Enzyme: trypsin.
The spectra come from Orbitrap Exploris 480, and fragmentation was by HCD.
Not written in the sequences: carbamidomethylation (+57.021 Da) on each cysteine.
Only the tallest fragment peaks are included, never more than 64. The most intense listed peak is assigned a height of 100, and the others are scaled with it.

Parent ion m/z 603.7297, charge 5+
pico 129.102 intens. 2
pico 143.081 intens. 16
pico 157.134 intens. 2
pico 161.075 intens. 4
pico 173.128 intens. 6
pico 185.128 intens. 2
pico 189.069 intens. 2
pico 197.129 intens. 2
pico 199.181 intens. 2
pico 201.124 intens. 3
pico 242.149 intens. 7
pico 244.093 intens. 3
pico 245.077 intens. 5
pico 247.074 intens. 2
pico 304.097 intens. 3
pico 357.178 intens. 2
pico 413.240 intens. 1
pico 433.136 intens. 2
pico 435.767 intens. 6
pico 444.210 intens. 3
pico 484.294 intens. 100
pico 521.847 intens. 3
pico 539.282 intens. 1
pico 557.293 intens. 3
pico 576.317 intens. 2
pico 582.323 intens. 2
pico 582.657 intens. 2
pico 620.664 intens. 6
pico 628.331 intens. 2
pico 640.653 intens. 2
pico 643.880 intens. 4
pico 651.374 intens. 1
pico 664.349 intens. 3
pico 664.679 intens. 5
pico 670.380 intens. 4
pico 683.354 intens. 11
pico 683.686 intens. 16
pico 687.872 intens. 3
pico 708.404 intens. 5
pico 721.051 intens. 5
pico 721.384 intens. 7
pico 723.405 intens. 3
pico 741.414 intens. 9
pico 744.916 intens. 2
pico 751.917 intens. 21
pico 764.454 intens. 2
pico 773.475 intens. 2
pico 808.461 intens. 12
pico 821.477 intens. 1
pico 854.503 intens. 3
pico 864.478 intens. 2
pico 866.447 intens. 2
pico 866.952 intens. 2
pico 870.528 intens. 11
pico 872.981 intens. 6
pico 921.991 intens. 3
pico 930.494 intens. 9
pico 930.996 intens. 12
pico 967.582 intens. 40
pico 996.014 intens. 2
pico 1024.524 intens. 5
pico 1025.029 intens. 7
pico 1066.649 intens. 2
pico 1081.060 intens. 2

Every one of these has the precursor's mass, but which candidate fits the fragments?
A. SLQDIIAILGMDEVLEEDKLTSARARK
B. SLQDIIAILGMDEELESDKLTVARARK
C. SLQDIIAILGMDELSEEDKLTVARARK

SLQDIIAILGMDELSEEDKLTVARARK, option C. Ion types: b and y; matched: 18 for A, 19 for B and 22 for C.

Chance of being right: 0.99
Interpreted peaks:
- b9, 967.58
- y13^2, 751.92
- y18^3 iso1, 683.69
- y14^2, 808.46
- y16^2 iso1, 931.00
- y18^3, 683.35
- b7, 741.41
- y16^2, 930.49
- y19^3 iso1, 721.38
- int LQ, 242.15
- y18^2 iso1, 1025.03
- a2, 173.13
- y15^2, 872.98
- y16^3, 620.66
- int DE, 245.08
- y19^3, 721.05
- y12^2, 708.40
- y18^2, 1024.52
- y17^3 iso1, 664.68
- int GM-CO, 161.08
- b6, 670.38
- y11^2, 643.88
- b5, 557.29
- b2, 201.12
- y9^2, 521.85
- int GMD, 304.10
- int QD, 244.09
- b4, 444.21
- y17^3, 664.35
- b8, 854.50
- b7-H2O, 723.41
- int IA, 185.13
- int GM, 189.07
- int IA-CO, 157.13
- y19^2, 1081.06
- y15^3 iso1, 582.66
- int MD, 247.07
- y1-H2O, 129.10
- int GMDE, 433.14
- y17^2, 996.01
- y15^3, 582.32
- int LQD, 357.18
- int DIIA, 413.24
- b5-H2O, 539.28